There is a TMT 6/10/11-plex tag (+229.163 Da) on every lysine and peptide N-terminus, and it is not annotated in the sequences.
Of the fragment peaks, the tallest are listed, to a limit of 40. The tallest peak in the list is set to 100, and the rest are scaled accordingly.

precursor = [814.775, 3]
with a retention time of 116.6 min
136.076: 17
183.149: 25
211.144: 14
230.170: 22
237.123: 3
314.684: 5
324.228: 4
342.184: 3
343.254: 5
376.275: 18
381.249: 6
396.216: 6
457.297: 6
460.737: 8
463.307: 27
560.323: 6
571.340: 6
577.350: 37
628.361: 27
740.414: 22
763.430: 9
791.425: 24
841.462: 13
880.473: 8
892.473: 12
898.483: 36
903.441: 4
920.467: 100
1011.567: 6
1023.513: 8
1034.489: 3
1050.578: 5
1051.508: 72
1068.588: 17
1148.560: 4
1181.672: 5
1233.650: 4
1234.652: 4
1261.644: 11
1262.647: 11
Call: LNNGYEMPILGLGTYNSK
Reliability: almost certain, 99%
Theoretical neutral mass: 2441.3030 Da
Explained intensity: 96%
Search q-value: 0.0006
Protein: RH46018p (Ar2, Q8SXE8)
Residues: 9-26
Taxon: Drosophila melanogaster
Measured neutral mass: 2441.303 Da
Fragment assignments: b6 (920.467) | b7 (1051.508) | y3 (577.350) | y6 (898.483) | y2 (463.307) | b4 (628.361) | int(PI-CO) (183.149) | b5 (791.425) | tag ion (230.170) | y4 (740.414) | y1 (376.275) | y8 (1068.588) | imm. Y (136.076) | int(PI) (211.144) | y5 (841.462) | a6 (892.473) | b9 isotope (1262.647) | b9 (1261.644) | a5 (763.430) | a7 (1023.513) | y6-H2O (880.473) | y3-NH3 (560.323) | b3 (571.340) | int(PILG) (381.249) | b2 (457.297) | y7 (1011.567) | y8-H2O (1050.578) | b1 (343.254) | y9 (1181.672) | int(PIL) (324.228) | b8 (1148.560) | a9 isotope (1234.652) | a9 (1233.650) | b6-NH3 (903.441) | int(MPI) (342.184) | b7-NH3 (1034.489)

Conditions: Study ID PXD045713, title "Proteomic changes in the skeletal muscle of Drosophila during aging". Taxonomy: Drosophila melanogaster. The sample: run type: fraction series; strain: w1118; material: thorax (skeletal muscle), male; mixed conditions: age 1 week and 8 weeks; fraction: 7. The protease here was trypsin. Instrument: Orbitrap Fusion (fragmentation by HCD).